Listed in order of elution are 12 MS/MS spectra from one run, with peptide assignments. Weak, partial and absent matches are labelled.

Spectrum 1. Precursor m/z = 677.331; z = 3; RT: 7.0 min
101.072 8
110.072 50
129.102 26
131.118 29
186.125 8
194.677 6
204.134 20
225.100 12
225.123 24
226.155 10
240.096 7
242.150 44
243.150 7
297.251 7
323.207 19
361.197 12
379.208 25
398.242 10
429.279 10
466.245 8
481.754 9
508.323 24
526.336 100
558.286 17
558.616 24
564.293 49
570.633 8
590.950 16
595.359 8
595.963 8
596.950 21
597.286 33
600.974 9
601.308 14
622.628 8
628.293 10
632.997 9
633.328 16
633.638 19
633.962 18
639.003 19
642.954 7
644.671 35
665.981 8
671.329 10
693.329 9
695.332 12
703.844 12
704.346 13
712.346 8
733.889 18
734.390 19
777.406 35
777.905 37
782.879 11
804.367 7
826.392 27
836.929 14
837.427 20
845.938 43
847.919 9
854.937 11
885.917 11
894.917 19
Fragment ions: 204.134 y2 +GK | 429.279 y4 +PK | 526.336 y5 +P | 693.329 y6 +S(ph) | 782.879 y14 2+ | 826.392 y15 2+ +S | 894.917 y16 2+ +H | 596.950 y16 3+ | 242.150 b2 +LQ | 379.208 b3 +H | 466.245 b4 +S | 129.102 y1-H2O | 186.125 y2-H2O | 595.359 y6-H3PO4 | 804.367 y7-NH3 | 733.889 y14-H3PO4 2+ | 777.406 y15-H3PO4 2+ | 845.938 y16-H3PO4 2+ | 885.917 y16-H2O 2+ | 225.123 b2-NH3 | 361.197 b3-H2O | 703.844 b13-H3PO4 2+ | 644.671 prec-H3PO4 3+ | 671.329 prec-H2O 3+ | 225.100 internal HS | 226.155 internal PK | 323.207 internal PPK | 101.072 imm Q | 110.072 imm H | 597.286 y16 3+ isotope | 704.346 b13-H3PO4 2+ isotope | 734.390 y14-H3PO4 2+ isotope | 777.905 y15-H3PO4 2+ isotope
ID: LQHSGSTNKQQQS(ph)PPKGK [90%]
Formula: C81H137N28O31P

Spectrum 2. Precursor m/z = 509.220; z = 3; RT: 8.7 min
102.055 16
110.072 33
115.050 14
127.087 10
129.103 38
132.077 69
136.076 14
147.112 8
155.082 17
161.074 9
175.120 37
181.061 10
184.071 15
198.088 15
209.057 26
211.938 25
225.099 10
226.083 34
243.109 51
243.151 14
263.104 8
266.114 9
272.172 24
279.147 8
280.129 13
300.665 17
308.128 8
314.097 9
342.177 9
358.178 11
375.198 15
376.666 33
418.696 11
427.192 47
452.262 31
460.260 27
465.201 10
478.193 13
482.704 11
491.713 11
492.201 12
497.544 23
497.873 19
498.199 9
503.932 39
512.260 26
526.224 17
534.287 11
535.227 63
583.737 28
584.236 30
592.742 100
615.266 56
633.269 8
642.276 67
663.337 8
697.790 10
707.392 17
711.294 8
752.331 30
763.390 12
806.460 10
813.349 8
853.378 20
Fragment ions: 175.120 y1 +R | 375.198 y3 +AE | 512.260 y4 +H | 615.266 y5 +C | 752.331 y6 +H | 376.666 y6 2+ | 853.378 y7 +T | 427.192 y7 2+ | 491.713 y8 2+ +E | 535.227 y9 2+ +S | 592.742 y10 2+ +D | 642.276 y11 2+ +V | 243.109 b2 +NQ | 342.177 b3 +V | 358.178 y3-NH3 | 482.704 y8-H2O 2+ | 583.737 y10-H2O 2+ | 584.236 y10-NH3 2+ | 633.269 y11-H2O 2+ | 697.790 y12-NH3 2+ | 225.099 b2-H2O | 226.083 b2-NH3 | 526.224 b5-H2O | 102.055 imm E | 110.072 imm H
ID: NQVDSETHCHAER [99%]
Formula: C59H92N22O24S

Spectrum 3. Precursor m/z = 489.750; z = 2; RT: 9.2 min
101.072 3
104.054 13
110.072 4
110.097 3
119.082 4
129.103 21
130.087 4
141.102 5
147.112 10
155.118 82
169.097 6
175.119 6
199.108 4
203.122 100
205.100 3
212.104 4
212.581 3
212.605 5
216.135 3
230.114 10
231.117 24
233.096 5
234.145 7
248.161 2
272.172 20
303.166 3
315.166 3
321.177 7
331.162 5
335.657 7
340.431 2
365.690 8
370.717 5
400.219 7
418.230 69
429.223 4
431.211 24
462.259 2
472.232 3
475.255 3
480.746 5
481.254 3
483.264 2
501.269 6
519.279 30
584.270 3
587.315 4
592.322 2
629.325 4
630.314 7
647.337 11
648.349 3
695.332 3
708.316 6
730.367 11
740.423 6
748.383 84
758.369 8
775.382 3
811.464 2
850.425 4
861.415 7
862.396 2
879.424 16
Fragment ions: 147.112 y1 +K | 234.145 y2 +S | 321.177 y3 +S | 418.230 y4 +P | 519.279 y5 +T | 647.337 y6 +Q | 748.383 y7 +T | 879.424 y8 +M | 231.117 b2 +VM | 129.103 y1-H2O | 130.087 y1-NH3 | 216.135 y2-H2O | 303.166 y3-H2O | 400.219 y4-H2O | 501.269 y5-H2O | 629.325 y6-H2O | 630.314 y6-NH3 | 315.166 y6-H2O 2+ | 730.367 y7-H2O | 365.690 y7-H2O 2+ | 861.415 y8-H2O | 862.396 y8-NH3 | 431.211 y8-H2O 2+ | 203.122 a2 | 480.746 prec-H2O 2+ | 199.108 internal TP | 205.100 internal MT-CO | 212.104 internal TQ-H2O | 230.114 internal TQ | 233.096 internal MT | 331.162 internal TQT | 101.072 imm Q | 104.054 imm M
ID: VMTQTPSSK [99%]
Formula: C40H71N11O15S

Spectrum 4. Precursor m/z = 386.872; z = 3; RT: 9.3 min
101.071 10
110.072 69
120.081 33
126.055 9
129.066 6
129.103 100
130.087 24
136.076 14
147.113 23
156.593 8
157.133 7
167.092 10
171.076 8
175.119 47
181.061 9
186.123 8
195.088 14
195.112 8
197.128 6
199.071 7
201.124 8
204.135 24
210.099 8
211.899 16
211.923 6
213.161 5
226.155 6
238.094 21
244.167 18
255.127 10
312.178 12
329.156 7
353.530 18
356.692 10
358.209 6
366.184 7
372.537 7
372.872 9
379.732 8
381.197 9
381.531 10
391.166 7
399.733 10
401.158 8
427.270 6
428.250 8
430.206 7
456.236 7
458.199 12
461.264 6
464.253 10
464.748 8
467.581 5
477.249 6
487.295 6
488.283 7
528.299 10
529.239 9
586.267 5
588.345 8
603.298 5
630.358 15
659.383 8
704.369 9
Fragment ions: 147.113 y1 +K | 204.135 y2 +G | 630.358 y6 | 379.732 y7 2+ +K | 461.264 y8 2+ +Y | 353.530 y9 3+ +H | 238.094 b2 +(carb)-GH | 401.158 b3 +Y | 129.103 y1-H2O | 130.087 y1-NH3 | 186.123 y2-H2O | 427.270 y4-H2O | 428.250 y4-NH3 | 210.099 a2 | 381.197 prec-NH3 3+ | 477.249 internal YKGQ | 101.071 imm Q | 110.072 imm H | 136.076 imm Y | 381.531 prec-NH3 3+ isotope
ID: (carb)-GHYKGQQIGK [85%]
Formula: C50H79N17O15

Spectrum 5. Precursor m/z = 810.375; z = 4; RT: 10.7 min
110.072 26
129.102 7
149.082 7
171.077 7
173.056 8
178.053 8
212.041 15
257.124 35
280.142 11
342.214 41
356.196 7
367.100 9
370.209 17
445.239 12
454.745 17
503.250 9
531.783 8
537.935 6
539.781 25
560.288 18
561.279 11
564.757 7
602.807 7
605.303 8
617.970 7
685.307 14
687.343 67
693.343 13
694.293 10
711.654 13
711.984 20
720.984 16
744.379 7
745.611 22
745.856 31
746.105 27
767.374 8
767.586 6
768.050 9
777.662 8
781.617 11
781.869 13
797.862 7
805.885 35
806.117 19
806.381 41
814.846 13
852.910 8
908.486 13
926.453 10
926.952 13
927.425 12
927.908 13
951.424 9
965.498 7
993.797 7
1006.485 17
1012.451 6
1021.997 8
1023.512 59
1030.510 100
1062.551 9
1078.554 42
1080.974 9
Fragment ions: 445.239 y5 | 908.486 y10 | 454.745 y10 2+ | 965.498 y11 +G | 1078.554 y12 +P(ox) | 539.781 y12 2+ | 693.343 y15 2+ +P(ox)GH | 805.885 y18 2+ +PGA | 561.279 y19 3+ +A | 926.453 y21 2+ +P(ox)G | 617.970 y21 3+ | 993.797 y33 3+ | 781.617 y35 4+ +GS | 173.056 b2 +DG | 694.293 b15 2+ | 814.846 b18 2+ +P(ox)GA | 1012.451 b23 2+ | 1080.974 b24 2+ +H | 720.984 b24 3+ | 777.662 b26 3+ +P(ox)G | 129.102 y1-H2O | 370.209 y4-H2O | 806.117 prec-NH3 4+ | 110.072 imm H | 781.869 y35 4+ isotope | 806.381 y18 2+ isotope | 926.952 y21 2+ isotope
ID: DGSP(ox)GGKGDRGENGSP(ox)GAPGAP(ox)GHP(ox)GPP(ox)GPVGP(ox)AGK [30%]

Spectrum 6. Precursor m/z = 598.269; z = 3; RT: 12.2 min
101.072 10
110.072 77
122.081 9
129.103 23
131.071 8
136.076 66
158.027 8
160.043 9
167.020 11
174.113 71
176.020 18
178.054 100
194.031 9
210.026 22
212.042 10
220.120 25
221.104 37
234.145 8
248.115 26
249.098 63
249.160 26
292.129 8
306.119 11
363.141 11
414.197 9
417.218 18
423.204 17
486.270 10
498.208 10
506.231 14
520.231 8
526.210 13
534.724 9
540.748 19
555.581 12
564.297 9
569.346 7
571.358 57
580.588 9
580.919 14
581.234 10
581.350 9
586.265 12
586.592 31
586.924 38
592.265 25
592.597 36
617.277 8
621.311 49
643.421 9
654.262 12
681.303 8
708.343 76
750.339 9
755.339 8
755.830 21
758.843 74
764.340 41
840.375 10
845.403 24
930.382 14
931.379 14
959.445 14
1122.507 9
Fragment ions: 417.218 y4 | 621.311 y6 +GF | 708.343 y7 +S | 845.403 y8 +H | 423.204 y8 2+ | 959.445 y9 +N | 1122.507 y10 +Y | 764.340 y14 2+ | 555.581 y15 3+ +H | 414.197 y8-H2O 2+ | 617.277 y11-NH3 2+ | 755.339 y14-H2O 2+ | 755.830 y14-NH3 2+ | 248.115 b2-H2O | 249.098 b2-NH3 | 306.119 b3-NH3 | 363.141 b4-NH3 | 526.210 b5-NH3 | 654.262 b6-NH3 | 930.382 b8-H2O | 101.072 a1 | 592.265 prec-H2O 3+ | 592.597 prec-NH3 3+ | 292.129 internal YQ | 110.072 imm H | 136.076 imm Y | 931.379 b8-H2O isotope
ID: QHGGYQYNHSGFGQGR [99%]
Formula: C77H105N27O24

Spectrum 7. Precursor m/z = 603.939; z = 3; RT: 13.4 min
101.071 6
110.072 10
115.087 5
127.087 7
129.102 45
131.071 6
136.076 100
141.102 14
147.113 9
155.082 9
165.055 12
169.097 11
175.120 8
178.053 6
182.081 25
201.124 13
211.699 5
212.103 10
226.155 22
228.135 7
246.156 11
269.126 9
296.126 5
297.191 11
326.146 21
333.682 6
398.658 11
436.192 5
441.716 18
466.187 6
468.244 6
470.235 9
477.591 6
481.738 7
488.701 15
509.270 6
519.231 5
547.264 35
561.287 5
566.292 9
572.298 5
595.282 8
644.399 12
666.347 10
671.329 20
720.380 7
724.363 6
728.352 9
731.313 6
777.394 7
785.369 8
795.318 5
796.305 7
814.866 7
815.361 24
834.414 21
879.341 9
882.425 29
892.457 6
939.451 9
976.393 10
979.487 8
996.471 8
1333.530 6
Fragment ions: 182.081 y1 +Y | 296.126 y2 +N | 879.341 y9 | 976.393 y10 +P | 488.701 y10 2+ | 169.097 b2 +AP | 297.191 b3 +K | 509.270 b5 +PD | 566.292 b6 +G | 720.380 b8 +PG | 777.394 b9 +G | 834.414 b10 +G | 814.866 b19 2+ | 141.102 a2 | 212.103 internal GPG | 269.126 internal GPGG | 436.192 internal PGGSH | 110.072 imm H | 136.076 imm Y
ID: APKPDGPGGGPGGSHMGGNY [99%]
Formula: C76H112N24O26S

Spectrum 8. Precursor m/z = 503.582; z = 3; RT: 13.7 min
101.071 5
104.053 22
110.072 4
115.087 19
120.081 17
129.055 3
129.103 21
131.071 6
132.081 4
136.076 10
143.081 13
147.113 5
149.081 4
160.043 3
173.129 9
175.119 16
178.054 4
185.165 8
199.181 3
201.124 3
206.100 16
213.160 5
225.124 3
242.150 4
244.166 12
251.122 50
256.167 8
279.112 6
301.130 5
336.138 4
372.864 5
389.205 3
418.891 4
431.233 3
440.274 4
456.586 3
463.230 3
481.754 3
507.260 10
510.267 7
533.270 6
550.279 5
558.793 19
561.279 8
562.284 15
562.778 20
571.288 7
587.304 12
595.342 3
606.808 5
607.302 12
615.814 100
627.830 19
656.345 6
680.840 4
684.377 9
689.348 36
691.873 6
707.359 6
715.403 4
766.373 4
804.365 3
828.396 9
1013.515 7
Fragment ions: 175.119 y1 +R | 533.270 y5 | 431.233 y8 2+ +ASR(me) | 481.754 y9 2+ +T | 510.267 y10 2+ +G | 558.793 y11 2+ +P | 587.304 y12 2+ +G | 615.814 y13 2+ +G | 689.348 y14 2+ +F | 336.138 b3 +MFG | 550.279 y11-NH3 2+ | 606.808 y13-H2O 2+ | 607.302 y13-NH3 2+ | 680.840 y14-NH3 2+ | 251.122 a2 | 104.053 imm M | 120.081 imm F
ID: MFGGPGTASR(me)PSSSR [85%]
Formula: C62H101N21O21S

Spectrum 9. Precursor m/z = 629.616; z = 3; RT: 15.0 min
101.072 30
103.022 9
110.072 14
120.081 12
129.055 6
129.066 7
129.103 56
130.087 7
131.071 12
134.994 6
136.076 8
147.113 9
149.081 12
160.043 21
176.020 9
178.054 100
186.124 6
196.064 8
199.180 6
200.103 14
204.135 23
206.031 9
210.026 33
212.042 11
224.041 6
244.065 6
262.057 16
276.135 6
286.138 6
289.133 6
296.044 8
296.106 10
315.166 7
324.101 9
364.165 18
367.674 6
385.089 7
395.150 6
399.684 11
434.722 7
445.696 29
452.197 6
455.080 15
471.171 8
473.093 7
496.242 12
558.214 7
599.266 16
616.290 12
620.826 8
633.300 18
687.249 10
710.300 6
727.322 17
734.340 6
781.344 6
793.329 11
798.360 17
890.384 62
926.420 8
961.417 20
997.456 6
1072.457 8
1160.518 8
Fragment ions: 147.113 y1 +K | 204.135 y2 +G | 496.242 y4 +YE | 633.300 y5 +H | 793.329 y6 +C(cam) | 890.384 y7 +P | 445.696 y7 2+ | 961.417 y8 +A | 1160.518 y10 +AQ | 289.133 b2 +KC(cam) | 452.197 b3 +Y | 599.266 b4 +F | 727.322 b5 +Q | 364.165 b5 2+ | 798.360 b6 +A | 399.684 b6 2+ | 926.420 b7 +Q | 997.456 b8 +A | 129.103 y1-H2O | 130.087 y1-NH3 | 186.124 y2-H2O | 315.166 y3-H2O | 1072.457 y9-NH3 | 710.300 b5-NH3 | 200.103 internal QA | 276.135 internal FQ | 296.106 internal C(cam)Y-CO | 324.101 internal C(cam)Y | 395.150 internal PC(cam)H | 471.171 internal C(cam)YF | 558.214 internal PC(cam)HY | 101.072 imm Q | 110.072 imm H | 120.081 imm F | 136.076 imm Y
ID: KC(cam)YFQAQAPC(cam)HYEGK [99%]
Formula: C83H119N23O24S2

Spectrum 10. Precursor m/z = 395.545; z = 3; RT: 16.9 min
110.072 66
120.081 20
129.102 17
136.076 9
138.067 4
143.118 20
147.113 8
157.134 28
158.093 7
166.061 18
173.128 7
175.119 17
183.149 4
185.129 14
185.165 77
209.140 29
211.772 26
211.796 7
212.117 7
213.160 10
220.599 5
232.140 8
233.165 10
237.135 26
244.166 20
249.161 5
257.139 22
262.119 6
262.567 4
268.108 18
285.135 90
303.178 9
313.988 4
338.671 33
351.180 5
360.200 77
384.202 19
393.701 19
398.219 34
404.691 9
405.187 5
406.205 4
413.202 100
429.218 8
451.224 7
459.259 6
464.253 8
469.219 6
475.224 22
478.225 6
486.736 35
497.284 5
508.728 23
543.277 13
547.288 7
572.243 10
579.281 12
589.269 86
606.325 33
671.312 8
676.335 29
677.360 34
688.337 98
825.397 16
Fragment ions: 175.119 y1 +R | 232.140 y2 +G | 303.178 y3 +A | 360.200 y4 +G | 475.224 y5 +N(deam) | 589.269 y6 +N | 688.337 y7 +V | 825.397 y8 +H | 413.202 y8 2+ | 486.736 y9 2+ +F | 543.277 y10 2+ +L | 213.160 b2 +VL | 497.284 b4 +FH | 158.093 y1-NH3 | 572.243 y6-NH3 | 671.312 y7-NH3 | 404.691 y8-NH3 2+ | 478.225 y9-NH3 2+ | 185.165 a2 | 209.140 internal HV-CO | 237.135 internal HV | 257.139 internal FH-CO | 285.135 internal FH | 351.180 internal HVN | 384.202 internal FHV | 398.219 internal LFH | 110.072 imm H | 120.081 imm F
ID: VLFHVNN(deam)GAGR [99%]
Formula: C52H81N17O15

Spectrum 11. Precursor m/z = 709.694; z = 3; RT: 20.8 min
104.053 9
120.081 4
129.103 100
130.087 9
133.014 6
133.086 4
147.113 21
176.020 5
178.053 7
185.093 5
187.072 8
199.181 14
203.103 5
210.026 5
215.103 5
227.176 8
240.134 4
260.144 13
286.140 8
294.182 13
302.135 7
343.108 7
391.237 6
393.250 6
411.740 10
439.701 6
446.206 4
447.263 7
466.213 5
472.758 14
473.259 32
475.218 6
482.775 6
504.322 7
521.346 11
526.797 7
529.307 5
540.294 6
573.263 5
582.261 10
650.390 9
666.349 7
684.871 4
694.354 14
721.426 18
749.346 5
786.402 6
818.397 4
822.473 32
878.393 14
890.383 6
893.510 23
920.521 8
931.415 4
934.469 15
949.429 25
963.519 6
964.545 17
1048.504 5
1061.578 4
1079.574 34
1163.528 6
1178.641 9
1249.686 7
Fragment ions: 147.113 y1 +K | 931.415 b10 | 466.213 b10 2+ | 1163.528 b12 +TM | 582.261 b12 2+ | 129.103 y1-H2O | 130.087 y1-NH3 | 573.263 b12-H2O 2+ | 104.053 imm M
ID: NGVGGM(ox)AKEATMKGSSSASIVK isolated at M+1 [30%] / NGVGGMAKEATM(ox)KGSSSASIVK isolated at M+1 [15%]
The peaks do not settle the modification site.

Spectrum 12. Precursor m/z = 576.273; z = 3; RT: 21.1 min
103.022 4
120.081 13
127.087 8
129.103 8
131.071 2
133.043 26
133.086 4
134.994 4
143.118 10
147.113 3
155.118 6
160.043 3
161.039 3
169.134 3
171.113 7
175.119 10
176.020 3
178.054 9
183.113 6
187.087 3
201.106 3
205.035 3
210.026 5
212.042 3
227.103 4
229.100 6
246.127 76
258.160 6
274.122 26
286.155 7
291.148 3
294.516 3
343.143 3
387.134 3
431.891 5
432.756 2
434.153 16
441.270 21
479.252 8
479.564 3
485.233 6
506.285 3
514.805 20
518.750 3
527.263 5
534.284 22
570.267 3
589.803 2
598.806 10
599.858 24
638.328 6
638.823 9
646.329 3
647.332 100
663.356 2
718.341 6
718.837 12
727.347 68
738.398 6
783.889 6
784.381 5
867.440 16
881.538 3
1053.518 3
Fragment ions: 175.119 y1 +R | 663.356 y6 | 534.284 y10 2+ | 598.806 y11 2+ +E | 647.332 y12 2+ +P | 431.891 y12 3+ | 727.347 y13 2+ +C(cam) | 485.233 y13 3+ | 783.889 y14 2+ +L | 274.122 b2 +C(cam)L | 434.153 b3 +C(cam) | 646.329 y6-NH3 | 589.803 y11-H2O 2+ | 638.328 y12-H2O 2+ | 638.823 y12-NH3 2+ | 718.341 y13-H2O 2+ | 718.837 y13-NH3 2+ | 133.043 a1 | 246.127 a2 | 570.267 prec-H2O 3+ | 227.103 internal PE | 387.134 internal C(cam)PE | 120.081 imm F
ID: C(cam)LC(cam)PEGFSLSSSGR(me)R [80%]

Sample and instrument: Source organism: Homo sapiens. Conditions of this sample: treatment: anti-DDX4 immunoprecipitation; extract: immunoprecipitate. The protease here was trypsin. The peptide ions were fragmented by HCD; the mass spectrometer was LTQ Orbitrap Elite.